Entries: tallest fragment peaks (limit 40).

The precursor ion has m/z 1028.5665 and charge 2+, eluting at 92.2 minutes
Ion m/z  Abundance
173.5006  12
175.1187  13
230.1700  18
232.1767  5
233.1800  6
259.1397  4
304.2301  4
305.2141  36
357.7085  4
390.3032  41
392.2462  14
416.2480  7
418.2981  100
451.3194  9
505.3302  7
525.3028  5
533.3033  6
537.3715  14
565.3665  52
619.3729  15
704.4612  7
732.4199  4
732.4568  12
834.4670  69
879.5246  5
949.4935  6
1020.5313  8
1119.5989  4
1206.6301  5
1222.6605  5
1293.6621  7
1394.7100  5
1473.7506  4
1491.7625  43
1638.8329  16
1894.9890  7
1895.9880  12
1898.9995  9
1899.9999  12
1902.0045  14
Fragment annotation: y1 +R 175.1187 | y5 533.3033 | y8 +STL 834.4670 | y9 +D 949.4935 | y10 +A 1020.5313 | y11 +V 1119.5989 | y12 +S 1206.6301 | y13 +S 1293.6621 | y14 +T 1394.7100 | y15 +P 1491.7625 | y16 +F 1638.8329 | b1 +[TMTpro]-L 418.2981 | b2 +F 565.3665 | b9 1222.6605 | y2-NH3 259.1397 | y15-H2O 1473.7506 | a1 390.3032 | a2 537.3715 | intact tag 305.2141
Potential peptides:
- [TMTpro]-LFPTSSVADSTLGSLTR	high, 99%
Theoretical neutral mass: 2055.1173 Da
Precursor mass error: +0.6 ppm
Explained intensity: 70%
Cleavages seen: 11 of 16
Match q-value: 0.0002
Protein match: Regulating synaptic membrane exocytosis 3, isoform CRA_a (Rims3, A6IRZ7)
Taxon: Rattus norvegicus
Measured neutral mass: 2055.118 Da
Stretches of unproven order: S10-L12, G13-T16

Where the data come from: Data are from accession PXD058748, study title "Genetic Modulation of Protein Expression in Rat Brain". The analysed material came from Rattus norvegicus. Conditions of this sample: material: whole brain. The digesting enzyme was trypsin. Precursors were fragmented using HCD; instrument: Orbitrap Fusion.